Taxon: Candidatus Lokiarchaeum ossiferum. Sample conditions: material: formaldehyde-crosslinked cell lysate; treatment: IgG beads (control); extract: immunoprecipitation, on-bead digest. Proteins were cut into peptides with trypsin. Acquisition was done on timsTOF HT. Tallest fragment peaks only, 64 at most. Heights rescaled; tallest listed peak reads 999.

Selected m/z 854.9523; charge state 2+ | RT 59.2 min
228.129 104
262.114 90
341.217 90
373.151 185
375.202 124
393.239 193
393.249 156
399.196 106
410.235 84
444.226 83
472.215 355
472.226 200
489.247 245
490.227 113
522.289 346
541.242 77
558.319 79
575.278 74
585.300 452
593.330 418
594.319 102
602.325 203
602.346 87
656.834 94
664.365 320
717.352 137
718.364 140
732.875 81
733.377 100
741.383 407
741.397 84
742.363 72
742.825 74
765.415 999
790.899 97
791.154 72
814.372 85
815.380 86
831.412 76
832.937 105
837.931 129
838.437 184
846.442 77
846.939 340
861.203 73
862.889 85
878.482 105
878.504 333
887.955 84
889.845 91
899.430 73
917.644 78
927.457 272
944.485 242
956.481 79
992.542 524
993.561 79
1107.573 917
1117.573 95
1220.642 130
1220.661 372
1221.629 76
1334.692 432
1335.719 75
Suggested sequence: GAVFNLDNITAAEFVK
Confidence: 99%
Alternative assignments: none found
Modified residues: none
Monoisotopic mass: 1707.8832 Da
Mass error: +4.0 ppm
Intensity explained: 66%
Backbone bonds with an ion: 11 of 15
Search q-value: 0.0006
Protein match: CR-type domain-containing protein (NEF87_000991, A0ABY6HMQ9)
Protein's organism: Candidatus Lokiarchaeum
Residues the ladder does not order: G1-V3, F14-K16
Peak assignments: y3 +FVK at 393.249, y4 +E at 522.289, y5 +A at 593.330, y6 +A at 664.365, y7 +T at 765.415, y8 +I at 878.504, y9 +N at 992.542, y10 +D at 1107.573, y11 +L at 1220.661, y12 +N at 1334.692, y13(2+) +F at 741.383, b4 at 375.202, b5 +N at 489.247, b6 +L at 602.325, b7 +D at 717.352, b8 +N at 831.412, b9 +I at 944.485, y13-NH3(2+) at 732.875, b5-NH3 at 472.215, b6-NH3 at 585.300, b8-NH3 at 814.372, b9-NH3 at 927.457, precursor-NH3(2+) at 846.442, internal FNLD at 490.227, y13-NH3(2+)+i at 733.377, b8-NH3+i at 815.380